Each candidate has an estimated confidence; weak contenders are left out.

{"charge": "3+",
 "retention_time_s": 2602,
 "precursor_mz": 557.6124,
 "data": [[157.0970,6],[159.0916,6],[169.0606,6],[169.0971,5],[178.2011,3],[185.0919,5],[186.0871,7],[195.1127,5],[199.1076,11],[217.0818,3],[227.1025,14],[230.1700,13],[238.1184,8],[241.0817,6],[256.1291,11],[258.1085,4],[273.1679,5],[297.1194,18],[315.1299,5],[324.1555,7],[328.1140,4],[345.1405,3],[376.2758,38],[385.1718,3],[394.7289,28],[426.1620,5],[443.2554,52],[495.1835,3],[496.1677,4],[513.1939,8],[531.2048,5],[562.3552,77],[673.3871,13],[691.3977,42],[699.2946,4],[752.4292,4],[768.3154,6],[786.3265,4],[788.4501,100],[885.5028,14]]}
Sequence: EGQESPASPPEWK[TMT6plex], high, 99%
Molecular formula: C71[13C]4H112N17[15N]O25
Calculated mass: 1669.8151 Da
Explained intensity: 96%
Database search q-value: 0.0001
Precursor neutral mass: 1669.815 Da
Fragment ions:
157.0970  internal-SP-CO
159.0916  immonium W
169.0606  b2-H2O+
169.0971  internal-PA
185.0919  internal-SP
186.0871  internal-GQ
195.1127  internal-PP
199.1076  internal-PE-CO
217.0818  internal-ES
227.1025  internal-PE
230.1700  cleaved tag
238.1184  internal-SPA-H2O
256.1291  internal-SPA
258.1085  internal-QE
273.1679  y2-NH3++
297.1194  b3-H2O+
315.1299  b3+
324.1555  internal-PPE
345.1405  internal-QES
376.2758  y1+
385.1718  internal-ESPA
394.7289  y4++
426.1620  b4-H2O+
443.2554  y5++
513.1939  b5-H2O+
531.2048  b5+
562.3552  y2+
673.3871  y3-H2O+
691.3977  y3+
699.2946  b7+
768.3154  b8-H2O+
786.3265  b8+
788.4501  y4+
885.5028  y5+

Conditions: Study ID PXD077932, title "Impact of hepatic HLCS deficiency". The sample was obtained from Mus musculus. Experimental condition: run type: fraction series; material: liver; genotype: Hlcs floxed; time: 24 h fasted; tmt mix: eGFP-injected control and iCre-injected Hlcs liver knockout; fraction: 7. For digestion, trypsin was used. Fragmentation by HCD; spectra measured on Orbitrap Fusion Lumos.